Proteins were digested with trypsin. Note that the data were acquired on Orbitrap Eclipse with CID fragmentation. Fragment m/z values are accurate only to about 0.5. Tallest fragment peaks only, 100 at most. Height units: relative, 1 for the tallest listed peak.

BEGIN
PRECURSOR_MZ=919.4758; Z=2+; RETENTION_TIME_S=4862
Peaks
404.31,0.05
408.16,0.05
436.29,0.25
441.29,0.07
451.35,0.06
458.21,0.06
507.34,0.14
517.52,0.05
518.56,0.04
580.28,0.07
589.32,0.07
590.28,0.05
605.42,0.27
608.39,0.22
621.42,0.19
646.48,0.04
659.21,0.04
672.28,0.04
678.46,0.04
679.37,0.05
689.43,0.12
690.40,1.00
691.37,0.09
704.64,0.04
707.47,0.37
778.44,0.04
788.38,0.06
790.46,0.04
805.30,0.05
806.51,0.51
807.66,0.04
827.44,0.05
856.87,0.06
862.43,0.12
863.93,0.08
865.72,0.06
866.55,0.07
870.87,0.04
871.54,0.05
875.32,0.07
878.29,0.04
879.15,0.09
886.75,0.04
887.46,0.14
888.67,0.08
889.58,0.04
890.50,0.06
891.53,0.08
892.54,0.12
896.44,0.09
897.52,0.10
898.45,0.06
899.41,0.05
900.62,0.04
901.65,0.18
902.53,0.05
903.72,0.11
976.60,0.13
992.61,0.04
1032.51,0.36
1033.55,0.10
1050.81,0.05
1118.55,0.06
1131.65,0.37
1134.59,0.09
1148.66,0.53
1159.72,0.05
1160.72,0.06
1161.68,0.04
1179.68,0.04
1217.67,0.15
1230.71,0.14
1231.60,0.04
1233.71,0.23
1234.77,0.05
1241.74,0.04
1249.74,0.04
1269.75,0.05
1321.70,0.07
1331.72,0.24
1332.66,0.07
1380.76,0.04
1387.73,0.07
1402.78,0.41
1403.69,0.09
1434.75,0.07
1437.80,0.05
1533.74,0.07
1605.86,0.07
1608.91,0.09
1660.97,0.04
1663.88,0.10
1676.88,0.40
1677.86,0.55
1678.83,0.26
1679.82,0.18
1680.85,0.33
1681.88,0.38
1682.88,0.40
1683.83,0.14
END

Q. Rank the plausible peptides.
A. [TMTpro]-MATVVLGGDTMGPER, 0.99

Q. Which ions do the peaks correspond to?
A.
* 458.21 = y(4)
* 589.32 = y(5)
* 690.40 = y(6)
* 805.30 = y(7)
* 862.43 = y(8)
* 1032.51 = y(10)
* 1131.65 = y(11)
* 1230.71 = y(12)
* 1331.72 = y(13)
* 1402.78 = y(14)
* 436.29 = b(1)
* 507.34 = b(2)
* 608.39 = b(3)
* 707.47 = b(4)
* 806.51 = b(5)
* 976.60 = b(7)
* 1148.66 = b(9)
* 1249.74 = b(10)
* 1380.76 = b(11)
* 1437.80 = b(12)
* 1663.88 = b(14)
* 441.29 = y(4)-NH3
* 672.28 = y(6)-H2O
* 689.43 = b(4)-H2O
* 901.65 = b(6)-H2O
* 679.37 = a(4)
* 778.44 = a(5)
* 891.53 = a(6)
* 691.37 = y(6)+i
* 807.66 = b(5)+i
* 902.53 = b(6)-H2O+i
* 1033.55 = y(10)+i
* 1231.60 = y(12)+i
* 1332.66 = y(13)+i
* 1403.69 = y(14)+i